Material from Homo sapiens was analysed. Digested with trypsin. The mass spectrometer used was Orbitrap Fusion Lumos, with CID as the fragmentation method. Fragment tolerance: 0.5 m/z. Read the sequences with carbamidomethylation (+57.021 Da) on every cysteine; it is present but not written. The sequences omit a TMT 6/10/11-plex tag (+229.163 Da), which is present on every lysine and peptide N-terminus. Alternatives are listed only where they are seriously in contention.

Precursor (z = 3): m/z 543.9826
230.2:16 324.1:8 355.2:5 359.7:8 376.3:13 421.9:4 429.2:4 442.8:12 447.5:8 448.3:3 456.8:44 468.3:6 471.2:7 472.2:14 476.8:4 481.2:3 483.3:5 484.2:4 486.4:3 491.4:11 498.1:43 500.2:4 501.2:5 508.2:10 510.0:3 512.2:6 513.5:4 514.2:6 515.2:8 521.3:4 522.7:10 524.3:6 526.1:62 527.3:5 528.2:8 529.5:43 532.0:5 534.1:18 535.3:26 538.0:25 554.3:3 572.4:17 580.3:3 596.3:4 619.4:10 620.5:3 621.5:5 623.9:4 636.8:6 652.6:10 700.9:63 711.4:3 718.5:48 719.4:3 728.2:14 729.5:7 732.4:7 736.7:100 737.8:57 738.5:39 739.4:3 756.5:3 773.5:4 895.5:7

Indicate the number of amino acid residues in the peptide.
12 residues.

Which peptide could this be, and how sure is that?
PGSTPSRPSSAK (0.99)

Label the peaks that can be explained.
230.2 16 unassigned
324.1 8 unassigned
355.2 5 unassigned
359.7 8 unassigned
376.3 13 y1
421.9 4 unassigned
429.2 4 unassigned
442.8 12 unassigned
447.5 8 y2
448.3 3 y2 iso1
456.8 44 b7(2+)
468.3 6 unassigned
471.2 7 b3
472.2 14 unassigned
476.8 4 unassigned
481.2 3 unassigned
483.3 5 unassigned
484.2 4 unassigned
486.4 3 unassigned
491.4 11 unassigned
498.1 43 unassigned
500.2 4 unassigned
501.2 5 unassigned
508.2 10 unassigned
510.0 3 unassigned
512.2 6 unassigned
513.5 4 unassigned
514.2 6 unassigned
515.2 8 unassigned
521.3 4 unassigned
522.7 10 unassigned
524.3 6 unassigned
526.1 62 unassigned
527.3 5 unassigned
528.2 8 unassigned
529.5 43 unassigned
532.0 5 unassigned
534.1 18 unassigned
535.3 26 unassigned
538.0 25 precursor-H2O(3+)
554.3 3 unassigned
572.4 17 b4
580.3 3 unassigned
596.3 4 unassigned
619.4 10 unassigned
620.5 3 unassigned
621.5 5 y4
623.9 4 y10(2+)
636.8 6 unassigned
652.6 10 y11(2+)
700.9 63 unassigned
711.4 3 unassigned
718.5 48 y5
719.4 3 y5 iso1
728.2 14 unassigned
729.5 7 unassigned
732.4 7 unassigned
736.7 100 unassigned
737.8 57 unassigned
738.5 39 unassigned
739.4 3 unassigned
756.5 3 b6
773.5 4 unassigned
895.5 7 unassigned